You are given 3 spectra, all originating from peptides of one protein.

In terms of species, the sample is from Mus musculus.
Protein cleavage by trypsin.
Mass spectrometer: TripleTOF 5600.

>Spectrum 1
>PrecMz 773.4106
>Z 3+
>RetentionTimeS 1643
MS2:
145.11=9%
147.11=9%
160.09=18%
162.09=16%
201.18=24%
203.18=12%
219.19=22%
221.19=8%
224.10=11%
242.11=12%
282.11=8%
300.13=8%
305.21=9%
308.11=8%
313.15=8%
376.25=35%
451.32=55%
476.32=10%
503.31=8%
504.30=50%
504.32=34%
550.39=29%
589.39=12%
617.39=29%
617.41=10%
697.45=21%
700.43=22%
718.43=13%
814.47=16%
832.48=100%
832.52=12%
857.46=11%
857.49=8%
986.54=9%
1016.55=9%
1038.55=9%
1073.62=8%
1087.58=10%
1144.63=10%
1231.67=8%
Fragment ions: 224.10: int PSG-H2O, 242.11: int PSG, 305.21: cleaved tag, 308.11: int C(+57.02)F, 313.15: int TNP, 376.25: b1, 451.32: y1, 476.32: a2, 504.30: b2, 550.39: y2, 589.39: a3, 617.39: b3, 697.45: y3, 700.43: b4-H2O, 718.43: b4, 814.47: b5-H2O, 832.48: b5, 857.49: y4, 986.54: y5, 1016.55: b7, 1087.58: y6, 1144.63: b9, 1231.67: b10
Candidates:
1. (+304.21)-AQITNPSGASTEC(+57.02)FVK(+304.21) (99%)

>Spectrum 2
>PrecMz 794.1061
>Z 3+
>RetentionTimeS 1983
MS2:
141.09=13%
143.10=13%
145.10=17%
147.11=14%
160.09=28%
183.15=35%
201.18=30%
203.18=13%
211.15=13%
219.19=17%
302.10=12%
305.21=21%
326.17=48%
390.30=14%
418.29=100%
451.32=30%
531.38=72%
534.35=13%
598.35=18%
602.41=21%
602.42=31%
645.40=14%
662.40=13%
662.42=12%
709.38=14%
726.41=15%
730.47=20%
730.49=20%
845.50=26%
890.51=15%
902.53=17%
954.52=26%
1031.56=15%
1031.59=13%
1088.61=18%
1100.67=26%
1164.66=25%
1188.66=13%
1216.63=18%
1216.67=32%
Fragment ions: 302.10: int DGE, 326.17: int PID, 390.30: a1, 418.29: b1, 451.32: y1, 531.38: b2, 534.35: y2-CH4SO, 598.35: y2, 602.42: b3, 709.38: y3-NH3, 726.41: y3, 730.47: b4, 845.50: b5, 902.53: b6, 954.52: y5, 1031.56: b7, 1088.61: b8, 1164.66: y7, 1216.63: b9
Candidates:
1. (+304.21)-ILAQDGEGQPIDIQM(+15.99)K(+304.21) (99%)

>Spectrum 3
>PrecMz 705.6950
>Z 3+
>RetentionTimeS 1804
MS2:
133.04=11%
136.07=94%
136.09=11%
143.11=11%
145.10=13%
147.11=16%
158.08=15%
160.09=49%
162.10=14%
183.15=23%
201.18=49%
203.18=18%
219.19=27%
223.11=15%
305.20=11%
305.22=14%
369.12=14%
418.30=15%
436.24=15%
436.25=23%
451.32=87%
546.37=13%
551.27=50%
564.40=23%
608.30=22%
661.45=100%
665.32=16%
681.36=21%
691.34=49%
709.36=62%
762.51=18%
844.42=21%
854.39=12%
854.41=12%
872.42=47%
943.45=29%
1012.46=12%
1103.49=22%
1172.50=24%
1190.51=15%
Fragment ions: 136.07: Imm-Y, 436.25: b1, 451.32: y1, 551.27: b2, 564.40: y2, 608.30: b3, 661.45: y3, 681.36: a4, 691.34: b4-H2O, 709.36: b4, 762.51: y4, 844.42: a5, 854.41: b5-H2O, 872.42: b5, 943.45: b6, 1103.49: b7, 1172.50: b8-H2O, 1190.51: b8
Candidates:
1. (+304.21)-MDGTYAC(+57.02)SYTPLK(+304.21) (99%)

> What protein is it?
Filamin-B (Flnb, Q80X90).